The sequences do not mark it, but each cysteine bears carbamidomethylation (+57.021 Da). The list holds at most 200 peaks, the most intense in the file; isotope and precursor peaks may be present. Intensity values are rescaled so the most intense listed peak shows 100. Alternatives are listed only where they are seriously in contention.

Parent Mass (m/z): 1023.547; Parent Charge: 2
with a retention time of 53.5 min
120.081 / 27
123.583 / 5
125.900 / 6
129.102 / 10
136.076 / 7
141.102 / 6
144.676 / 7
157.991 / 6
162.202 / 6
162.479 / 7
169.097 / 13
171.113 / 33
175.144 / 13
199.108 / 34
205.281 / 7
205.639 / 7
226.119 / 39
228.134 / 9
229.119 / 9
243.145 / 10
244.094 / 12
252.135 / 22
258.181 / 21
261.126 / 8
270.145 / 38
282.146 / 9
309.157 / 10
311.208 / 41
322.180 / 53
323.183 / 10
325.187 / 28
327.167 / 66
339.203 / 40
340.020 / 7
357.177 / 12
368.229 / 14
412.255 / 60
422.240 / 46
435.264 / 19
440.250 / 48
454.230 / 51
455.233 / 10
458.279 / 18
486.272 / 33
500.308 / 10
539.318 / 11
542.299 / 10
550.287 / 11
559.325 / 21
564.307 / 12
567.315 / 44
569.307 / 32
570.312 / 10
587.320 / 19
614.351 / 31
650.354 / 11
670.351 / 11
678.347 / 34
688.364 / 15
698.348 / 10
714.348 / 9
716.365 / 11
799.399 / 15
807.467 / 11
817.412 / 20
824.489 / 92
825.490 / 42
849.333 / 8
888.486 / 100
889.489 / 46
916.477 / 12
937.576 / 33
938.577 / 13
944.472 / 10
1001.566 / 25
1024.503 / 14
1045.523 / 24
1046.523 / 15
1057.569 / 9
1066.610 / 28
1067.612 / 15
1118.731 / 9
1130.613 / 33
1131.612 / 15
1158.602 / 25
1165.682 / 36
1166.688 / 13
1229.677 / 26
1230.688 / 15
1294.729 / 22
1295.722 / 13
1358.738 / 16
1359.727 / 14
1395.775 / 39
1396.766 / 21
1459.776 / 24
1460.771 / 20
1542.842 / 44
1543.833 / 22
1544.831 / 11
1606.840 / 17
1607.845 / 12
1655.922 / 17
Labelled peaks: none
Top hit: unassigned
Measured neutral mass: 2045.079 Da

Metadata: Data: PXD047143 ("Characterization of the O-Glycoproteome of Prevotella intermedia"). This sample is of Prevotella intermedia ATCC 25611 = DSM 20706 origin. Experimental condition: strain: ATCC 25611. The digesting enzyme was trypsin. Run on Orbitrap Fusion Lumos.